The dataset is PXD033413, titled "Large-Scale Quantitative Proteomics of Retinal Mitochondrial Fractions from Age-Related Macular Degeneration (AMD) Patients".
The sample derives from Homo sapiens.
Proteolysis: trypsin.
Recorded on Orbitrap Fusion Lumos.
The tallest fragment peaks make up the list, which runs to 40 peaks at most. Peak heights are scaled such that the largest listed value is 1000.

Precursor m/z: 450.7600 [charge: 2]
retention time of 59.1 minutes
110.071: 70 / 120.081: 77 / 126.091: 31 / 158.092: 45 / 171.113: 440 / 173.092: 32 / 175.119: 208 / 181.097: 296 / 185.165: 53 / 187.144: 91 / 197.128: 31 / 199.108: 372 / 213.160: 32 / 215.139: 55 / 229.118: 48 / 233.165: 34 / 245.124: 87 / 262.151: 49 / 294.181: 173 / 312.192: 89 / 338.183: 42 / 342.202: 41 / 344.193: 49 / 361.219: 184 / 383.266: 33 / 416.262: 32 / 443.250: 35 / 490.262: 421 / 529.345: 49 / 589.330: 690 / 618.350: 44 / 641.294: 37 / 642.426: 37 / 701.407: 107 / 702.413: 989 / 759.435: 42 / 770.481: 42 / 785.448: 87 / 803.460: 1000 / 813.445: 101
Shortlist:
* PTLVEVSR (confident)
Elemental formula: C39H69N11O13 | Calculated mass: 899.5076 Da | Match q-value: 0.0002 | Cleavage: one end was not made by the enzyme | Order not shown by the fragments: none
Explained peaks: 158.092 [y1-NH3], 171.113 [a2], 175.119 [y1], 181.097 [b2-H2O], 185.165 [int(LV-CO)], 187.144 [int(TL-CO)], 197.128 [int(TL-H2O)], 199.108 [b2], 213.160 [int(LV)], 215.139 [int(TL)], 229.118 [int(VE)], 245.124 [y2-NH3], 262.151 [y2], 294.181 [b3-H2O], 312.192 [b3], 342.202 [int(LVE)], 344.193 [y3-NH3], 361.219 [y3], 443.250 [int(TLVE)], 490.262 [y4], 589.330 [y5], 702.413 [y6], 785.448 [y7-H2O], 803.460 [y7]